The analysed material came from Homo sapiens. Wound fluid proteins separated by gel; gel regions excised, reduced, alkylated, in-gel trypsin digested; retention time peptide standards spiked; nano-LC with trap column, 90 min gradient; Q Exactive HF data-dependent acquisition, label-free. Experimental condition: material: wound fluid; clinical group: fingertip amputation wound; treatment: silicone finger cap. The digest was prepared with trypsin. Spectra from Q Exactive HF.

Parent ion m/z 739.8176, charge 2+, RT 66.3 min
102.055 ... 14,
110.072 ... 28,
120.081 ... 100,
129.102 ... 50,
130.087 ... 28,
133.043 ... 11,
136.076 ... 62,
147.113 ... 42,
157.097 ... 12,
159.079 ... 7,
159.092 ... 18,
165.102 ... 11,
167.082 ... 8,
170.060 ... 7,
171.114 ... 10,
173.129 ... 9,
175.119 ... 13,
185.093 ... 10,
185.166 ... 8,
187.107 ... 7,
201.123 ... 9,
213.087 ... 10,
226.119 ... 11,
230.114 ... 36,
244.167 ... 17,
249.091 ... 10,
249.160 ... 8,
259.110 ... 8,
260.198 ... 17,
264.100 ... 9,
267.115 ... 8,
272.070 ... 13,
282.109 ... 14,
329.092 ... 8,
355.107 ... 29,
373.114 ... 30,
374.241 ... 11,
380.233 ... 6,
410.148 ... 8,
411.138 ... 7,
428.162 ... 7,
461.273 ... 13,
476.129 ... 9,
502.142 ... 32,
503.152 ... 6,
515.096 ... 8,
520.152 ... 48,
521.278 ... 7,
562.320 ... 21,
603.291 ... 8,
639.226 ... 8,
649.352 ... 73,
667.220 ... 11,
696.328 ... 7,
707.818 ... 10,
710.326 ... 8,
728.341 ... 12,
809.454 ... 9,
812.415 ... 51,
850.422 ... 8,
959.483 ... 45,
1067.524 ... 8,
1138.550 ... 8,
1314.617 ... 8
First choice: [-17.0265]-QC[+57.0215]TM[+15.9949]FYSTSNIK (0.99)
Modifications: cyclisation to pyroglutamate on the N-terminus, carbamidomethylation on C2 and oxidation on M4
Error: -0.7 ppm
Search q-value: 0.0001
From protein: Complement C5 (C5, P01031)
Residues whose order the peaks leave open: Q1-C2
Explained peaks: 147.113 = y1+ +K, 260.198 = y2+ +I, 374.241 = y3+ +N, 461.273 = y4+ +S, 562.320 = y5+ +T, 649.352 = y6+ +S, 812.415 = y7+ +Y, 959.483 = y8+ +F, 272.070 = b2+ +[-17.0265]-QC[+57.0215], 373.114 = b3+ +T, 520.152 = b4+ +M[+15.9949], 667.220 = b5+ +F, 129.102 = y1-H2O+, 130.087 = y1-NH3+, 355.107 = b3-H2O+, 502.142 = b4-H2O+, 639.226 = a5+, 707.818 = parent-CH4SO++, 249.091 = internal TM[+15.9949], 120.081 = immonium F, 133.043 = immonium C(cam), 136.076 = immonium Y